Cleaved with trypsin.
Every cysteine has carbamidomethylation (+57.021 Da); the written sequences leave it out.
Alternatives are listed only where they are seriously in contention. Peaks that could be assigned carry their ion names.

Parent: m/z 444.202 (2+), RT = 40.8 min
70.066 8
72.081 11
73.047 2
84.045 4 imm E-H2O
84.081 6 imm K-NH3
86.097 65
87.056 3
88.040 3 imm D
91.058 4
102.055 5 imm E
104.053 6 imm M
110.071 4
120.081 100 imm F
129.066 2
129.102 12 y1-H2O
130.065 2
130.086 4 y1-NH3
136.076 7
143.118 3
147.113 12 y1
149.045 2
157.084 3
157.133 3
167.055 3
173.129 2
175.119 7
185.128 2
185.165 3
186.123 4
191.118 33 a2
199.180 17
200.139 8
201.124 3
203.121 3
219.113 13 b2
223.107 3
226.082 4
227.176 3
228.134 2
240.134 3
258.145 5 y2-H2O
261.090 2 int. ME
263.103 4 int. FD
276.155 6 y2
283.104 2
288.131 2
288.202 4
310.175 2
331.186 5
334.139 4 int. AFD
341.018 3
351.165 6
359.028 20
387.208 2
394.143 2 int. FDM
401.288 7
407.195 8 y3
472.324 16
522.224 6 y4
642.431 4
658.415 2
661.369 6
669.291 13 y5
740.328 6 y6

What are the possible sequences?
FAFDMEK, 0.99

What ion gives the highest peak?
Ion: imm F. m/z: 120.081. Corresponds to the immonium ion of phenylalanine.

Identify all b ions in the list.
b2.

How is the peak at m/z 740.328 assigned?
The signal at m/z 740.328 is annotated y6: the last 6 residues (AFDMEK), charge 1+.

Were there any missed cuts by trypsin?
No missed sites.